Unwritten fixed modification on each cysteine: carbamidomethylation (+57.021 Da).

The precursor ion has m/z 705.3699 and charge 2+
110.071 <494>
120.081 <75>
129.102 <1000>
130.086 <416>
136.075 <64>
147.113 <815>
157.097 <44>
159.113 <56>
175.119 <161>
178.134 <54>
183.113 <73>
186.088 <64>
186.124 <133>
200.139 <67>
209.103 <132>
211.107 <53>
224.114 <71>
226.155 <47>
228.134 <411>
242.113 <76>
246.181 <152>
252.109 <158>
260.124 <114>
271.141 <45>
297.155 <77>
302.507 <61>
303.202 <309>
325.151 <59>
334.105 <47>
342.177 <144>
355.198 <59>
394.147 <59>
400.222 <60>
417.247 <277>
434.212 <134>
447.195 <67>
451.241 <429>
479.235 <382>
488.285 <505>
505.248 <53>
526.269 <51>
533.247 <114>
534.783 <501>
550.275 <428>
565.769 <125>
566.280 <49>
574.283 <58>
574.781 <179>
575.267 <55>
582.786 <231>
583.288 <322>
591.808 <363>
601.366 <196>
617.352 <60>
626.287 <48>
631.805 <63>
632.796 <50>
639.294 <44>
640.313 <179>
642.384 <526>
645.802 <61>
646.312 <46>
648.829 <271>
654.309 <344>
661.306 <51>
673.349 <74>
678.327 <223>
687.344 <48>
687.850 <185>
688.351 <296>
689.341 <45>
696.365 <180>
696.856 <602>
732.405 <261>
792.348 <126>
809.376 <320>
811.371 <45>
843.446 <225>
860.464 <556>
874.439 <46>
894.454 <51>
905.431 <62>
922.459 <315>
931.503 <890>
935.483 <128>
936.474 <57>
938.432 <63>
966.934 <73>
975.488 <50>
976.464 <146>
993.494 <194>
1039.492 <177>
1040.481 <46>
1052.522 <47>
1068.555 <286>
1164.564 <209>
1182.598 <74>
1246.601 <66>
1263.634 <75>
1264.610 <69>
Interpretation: LNNHAQMIANGVK
Estimated confidence: 99%
Chemical formula: C59H100N20O18S; Monoisotopic mass: 1408.7245 Da; Error: +0.5 ppm; Share of listed intensity explained: 75%; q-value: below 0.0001; Source protein: Apolipophorins (100120378, A0A7M7G5E8); Protein's organism: Nasonia vitripennis; Residues the ladder does not order: none
Peaks accounted for: imm(H) at 110.071, y1-H2O at 129.102, y1-NH3 at 130.086, y1 at 147.113, internal GV at 157.097, internal AN at 186.088, a2 at 200.139, internal HA at 209.103, b2-NH3 at 211.107, internal NH-CO at 224.114, b2 at 228.134, y2 at 246.181, internal NH at 252.109, internal NGV at 271.141, y3 at 303.202, b3-NH3 at 325.151, b3 at 342.177, y4-NH3 at 400.222, y4 at 417.247, a4 at 451.241, b4 at 479.235, y5 at 488.285, y10-NH3++ at 526.269, b5-NH3 at 533.247, y10++ at 534.783, b5 at 550.275, b11++ at 582.786, y11-NH3++ at 583.288, y11++ at 591.808, y6 at 601.366, y12-NH3++ at 640.313, y12++ at 648.829, b6-NH3 at 661.306, b6 at 678.327, parent-H2O++ at 696.365, parent-NH3++ at 696.856, y7 at 732.405, b7-NH3 at 792.348, b7 at 809.376, y8-NH3 at 843.446, y8 at 860.464, b8-NH3 at 905.431, b8 at 922.459, y9 at 931.503, b9-H2O at 975.488, b9-NH3 at 976.464, b9 at 993.494, y10 at 1068.555, b11 at 1164.564, y11 at 1182.598, b12-NH3 at 1246.601, b12 at 1263.634

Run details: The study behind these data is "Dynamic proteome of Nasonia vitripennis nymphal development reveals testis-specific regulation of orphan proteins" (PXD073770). The biological material was derived from Nasonia vitripennis. Proteins were subjected to digestion with trypsin. The instrument in this experiment was Q Exactive HF.